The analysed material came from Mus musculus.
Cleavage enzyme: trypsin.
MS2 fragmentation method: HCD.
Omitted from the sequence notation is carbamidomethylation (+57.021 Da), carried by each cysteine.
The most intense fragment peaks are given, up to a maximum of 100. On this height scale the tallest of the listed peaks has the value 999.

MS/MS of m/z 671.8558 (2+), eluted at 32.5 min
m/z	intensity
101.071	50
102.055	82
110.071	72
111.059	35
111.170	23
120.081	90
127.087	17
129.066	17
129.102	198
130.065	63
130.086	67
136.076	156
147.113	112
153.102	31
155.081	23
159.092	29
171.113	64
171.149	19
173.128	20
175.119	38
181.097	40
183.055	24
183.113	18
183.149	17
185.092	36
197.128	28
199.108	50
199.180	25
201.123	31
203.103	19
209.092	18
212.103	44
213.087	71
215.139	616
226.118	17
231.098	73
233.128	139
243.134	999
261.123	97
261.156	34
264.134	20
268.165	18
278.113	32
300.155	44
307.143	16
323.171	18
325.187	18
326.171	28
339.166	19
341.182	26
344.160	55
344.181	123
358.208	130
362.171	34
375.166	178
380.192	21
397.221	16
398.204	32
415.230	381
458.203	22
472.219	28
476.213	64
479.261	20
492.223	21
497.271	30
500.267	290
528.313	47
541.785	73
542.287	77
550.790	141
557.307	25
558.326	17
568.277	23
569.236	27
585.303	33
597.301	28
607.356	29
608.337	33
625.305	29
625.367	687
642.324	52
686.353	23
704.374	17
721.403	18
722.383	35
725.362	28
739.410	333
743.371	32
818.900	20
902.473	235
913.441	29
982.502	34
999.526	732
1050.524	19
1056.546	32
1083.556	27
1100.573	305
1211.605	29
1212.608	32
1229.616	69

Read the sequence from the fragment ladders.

Precursor: m/z 671.8558; charge: 2+; neutral mass: 1341.697 Da.

The y series goes from the C-terminus, and its starting value is water plus a proton (19.018):
y1 147.113: +128.095 = K
y2 261.156: +114.043 = N
y3 358.208: +97.052 = P
y4 415.230: +57.022 = G
y5 528.313: +113.083 = L/I
y6 625.367: +97.054 = P
y7 739.410: +114.043 = N
y8 902.473: +163.063 = Y
y9 999.526: +97.053 = P
y10 1100.573: +101.047 = T
y11 1229.616: +129.043 = E
MH+ exceeds the last y ion by 113.09, corresponding to L/I

b ladder as read from the N-terminus, with a proton (1.007) as the base:
b2 243.134: +242.127 = a gap that fits E + L/I, or K + N (order open)
b3 344.181: +101.047 = T

Calculated mass 1341.693 Da; matched peptide IETPYNPLGPNK. The masses do not tell L from I, so that choice is not read from the ladders.

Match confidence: 99%
Peaks accounted for: y1 = 147.113 | y2 = 261.156 | y3 = 358.208 | y4 = 415.230 | y5 = 528.313 | y6 = 625.367 | y7 = 739.410 | y8 = 902.473 | y9 = 999.526 | y9++ = 500.267 | y10 = 1100.573 | y10++ = 550.790 | y11 = 1229.616 | b2 = 243.134 | b3 = 344.181 | y1-H2O = 129.102 | y1-NH3 = 130.086 | y3-NH3 = 341.182 | y4-H2O = 397.221 | y4-NH3 = 398.204 | y6-NH3 = 608.337 | y7-NH3 = 722.383 | y9-NH3 = 982.502 | y10-NH3 = 1083.556 | y10-H2O++ = 541.785 | y11-H2O = 1211.605 | b3-H2O = 326.171 | a2 = 215.139 | internal GP-CO = 127.087 | internal GP = 155.081 | internal LG = 171.113 | internal TP-H2O = 181.097 | internal TP = 199.108 | internal ET-CO = 203.103 | internal NP = 212.103 | internal ET-H2O = 213.087 | internal ET = 231.098 | internal PY-CO = 233.128 | internal PY = 261.123 | internal PLG = 268.165 | internal YN = 278.113 | internal NPL = 325.187 | internal TPY-H2O = 344.160 | internal TPY = 362.171 | internal PYN = 375.166 | internal PYNP = 472.219 | internal TPYN = 476.213 | internal PLGPN = 479.261 | internal PYNPL = 585.303 | internal PYNPLG = 642.324 | imm(E) = 102.055 | imm(Y) = 136.076 | y10-H2O++ isotope = 542.287 | y11-H2O isotope = 1212.608